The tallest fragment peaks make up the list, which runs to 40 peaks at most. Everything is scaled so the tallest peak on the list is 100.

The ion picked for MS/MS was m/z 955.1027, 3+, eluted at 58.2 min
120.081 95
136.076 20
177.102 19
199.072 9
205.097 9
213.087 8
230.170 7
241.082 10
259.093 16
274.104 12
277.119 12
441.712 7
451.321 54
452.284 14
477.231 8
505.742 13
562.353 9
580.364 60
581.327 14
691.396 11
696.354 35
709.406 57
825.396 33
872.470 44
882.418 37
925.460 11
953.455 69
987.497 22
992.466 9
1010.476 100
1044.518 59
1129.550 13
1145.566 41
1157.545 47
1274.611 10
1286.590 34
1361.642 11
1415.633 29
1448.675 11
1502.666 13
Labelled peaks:
- 451.321: y1+
- 580.364: y2+
- 709.406: y3+
- 872.470: y4+
- 987.497: y5+
- 1044.518: y6+
- 1145.566: y7+
- 1274.611: y8+
- 1361.642: y9+
- 1448.675: y10+
- 452.284: b1+
- 581.327: b2+
- 696.354: b3+
- 825.396: b4+
- 882.418: b5+
- 953.455: b6+
- 1010.476: b7+
- 1157.545: b8+
- 1286.590: b9+
- 1415.633: b10+
- 1502.666: b11+
- 562.353: y2-H2O+
- 691.396: y3-H2O+
- 992.466: b7-H2O+
- 925.460: a6+
- 1129.550: a8+
- 177.102: internal-GF-CO
- 205.097: internal-GF
- 241.082: internal-EE-H2O
- 259.093: internal-EE
- 274.104: internal-TGD
- 277.119: internal-FE
- 120.081: F immonium
- 136.076: Y immonium
Possible identities:
  [+304.2071]-FEDEGAGFEESSETGDYEEK[+304.2071] 0.99
Molecular formula: C111[13C]14H181N23[15N]4O49; Precursor mass error: +0.4 ppm; Explained intensity: 95%; Bonds covered: 19 of 19; Protein's organism: Mus musculus; Neutral mass: 2862.286 Da

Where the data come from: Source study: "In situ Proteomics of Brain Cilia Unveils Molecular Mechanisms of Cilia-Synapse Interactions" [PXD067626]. Sample source (organism): Mus musculus. The sample: extract: streptavidin-enriched biotinylated proteins; fraction: fraction 4. Digestion of the proteins employed trypsin. The technique used to fragment the peptides was HCD.